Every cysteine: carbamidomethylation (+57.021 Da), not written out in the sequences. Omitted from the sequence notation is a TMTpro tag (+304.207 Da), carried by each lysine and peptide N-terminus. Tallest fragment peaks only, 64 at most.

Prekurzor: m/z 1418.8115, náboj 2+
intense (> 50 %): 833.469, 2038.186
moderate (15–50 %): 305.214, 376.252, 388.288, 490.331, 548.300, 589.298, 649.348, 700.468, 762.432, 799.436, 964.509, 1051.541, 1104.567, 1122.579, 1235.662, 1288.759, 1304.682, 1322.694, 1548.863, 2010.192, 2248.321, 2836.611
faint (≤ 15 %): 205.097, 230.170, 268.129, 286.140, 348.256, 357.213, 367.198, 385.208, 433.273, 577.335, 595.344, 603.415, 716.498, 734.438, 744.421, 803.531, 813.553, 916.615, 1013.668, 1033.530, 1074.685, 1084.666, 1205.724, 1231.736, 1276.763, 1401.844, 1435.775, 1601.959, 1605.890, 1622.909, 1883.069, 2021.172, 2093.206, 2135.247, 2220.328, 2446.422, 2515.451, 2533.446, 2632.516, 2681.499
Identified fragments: 205.097 y1 +W | 589.298 y5 | 799.436 y7 +PL | 1231.736 y8 +K | 1288.759 y9 +G | 1401.844 y10 +L | 1601.959 y12 +SI | 376.252 b1 +A | 433.273 b2 +G | 548.300 b3 +D | 649.348 b4 +T | 762.432 b5 +I | 833.469 b6 +A | 964.509 b7 +M | 1051.541 b8 +S | 1122.579 b9 +A | 1235.662 b10 +I | 1322.694 b11 +S | 1435.775 b12 +I | 1548.863 b13 +L | 1605.890 b14 +G | 2038.186 b15 +K | 2135.247 b16 +P | 2248.321 b17 +L | 2446.422 b19 +PT | 2533.446 b20 +S | 2632.516 b21 +V | 744.421 b5-H2O | 1033.530 b8-H2O | 1104.567 b9-H2O | 1304.682 b11-H2O | 2021.172 b15-NH3 | 2515.451 b20-H2O | 348.256 a1 | 734.438 a5 | 2010.192 a15 | 2220.328 a17 | 2836.611 parent | 268.129 internal-PTS-H2O | 286.140 internal-PTS | 385.208 internal-PTSV | 490.331 internal-GK | 595.344 internal-PLPTSV | 603.415 internal-LGK | 700.468 internal-LGKP | 716.498 internal-ILGK | 305.214 cleaved tag
Assignment: AGDTIAMSAISILGKPLPTSVW
Confidence in the match: near certain
PTMs: only the fixed ones; Chemical formula: C117[13C]14H216N26[15N]4O36S; Backbone bonds with an ion: 20 of 21; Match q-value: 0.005; Protein match: Titin (TTN, A0A9F5I8Y1); Protein positions: 19686-19707; Observed mass: 2835.608 Da; Order taken from the database: P18-T19

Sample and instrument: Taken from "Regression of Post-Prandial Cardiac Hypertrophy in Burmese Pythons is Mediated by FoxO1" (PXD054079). Species: Python bivittatus. Sample details: material: heart ventricle tissue; mixed: pooled feeding timepoints (TMT multiplex). The protein sample was treated with trypsin for digestion. Acquired on Q Exactive HF-X. Where isotope peaks gave a fragment's charge, it was converted to its singly charged m/z.